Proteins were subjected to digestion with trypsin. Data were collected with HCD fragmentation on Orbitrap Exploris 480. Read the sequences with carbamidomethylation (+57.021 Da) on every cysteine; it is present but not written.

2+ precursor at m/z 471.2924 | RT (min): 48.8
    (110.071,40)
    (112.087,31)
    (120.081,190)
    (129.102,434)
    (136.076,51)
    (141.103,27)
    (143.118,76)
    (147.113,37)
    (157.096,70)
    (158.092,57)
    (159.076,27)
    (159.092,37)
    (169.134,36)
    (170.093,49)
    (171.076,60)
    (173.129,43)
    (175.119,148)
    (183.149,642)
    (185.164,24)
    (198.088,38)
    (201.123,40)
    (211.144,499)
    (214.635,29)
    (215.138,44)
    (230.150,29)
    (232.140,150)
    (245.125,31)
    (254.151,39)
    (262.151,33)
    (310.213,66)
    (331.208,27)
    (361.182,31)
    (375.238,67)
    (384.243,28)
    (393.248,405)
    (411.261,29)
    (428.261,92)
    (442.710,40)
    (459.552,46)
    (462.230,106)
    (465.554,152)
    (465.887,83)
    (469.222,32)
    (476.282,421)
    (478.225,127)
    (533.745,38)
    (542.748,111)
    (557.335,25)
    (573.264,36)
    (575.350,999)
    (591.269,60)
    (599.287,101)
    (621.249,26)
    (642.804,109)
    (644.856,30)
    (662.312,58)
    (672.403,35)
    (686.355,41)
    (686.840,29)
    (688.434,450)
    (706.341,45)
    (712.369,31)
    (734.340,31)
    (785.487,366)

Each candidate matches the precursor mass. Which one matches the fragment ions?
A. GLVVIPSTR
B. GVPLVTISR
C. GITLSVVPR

B = GVPLVTISR. Count the b and y ions that match: 2 for A, 10 for B and 2 for C.

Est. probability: 99%
Fragment assignments: Imm-R-NH3 at 112.087; a2+ at 129.102; b2+ at 157.096; y1-NH3+ at 158.092; int VT-CO at 173.129; y1+ at 175.119; int PL-CO at 183.149; int VT at 201.123; int PL at 211.144; int TI at 215.138; y2-NH3+ at 245.125; b3+ at 254.151; y2+ at 262.151; int VPL at 310.213; y3+ at 375.238; y7-H2O++ at 384.243; y7++ at 393.248; int PLVT at 411.261; y4+ at 476.282; y5-H2O+ at 557.335; y5+ at 575.350; y6+ at 688.434; y7+ at 785.487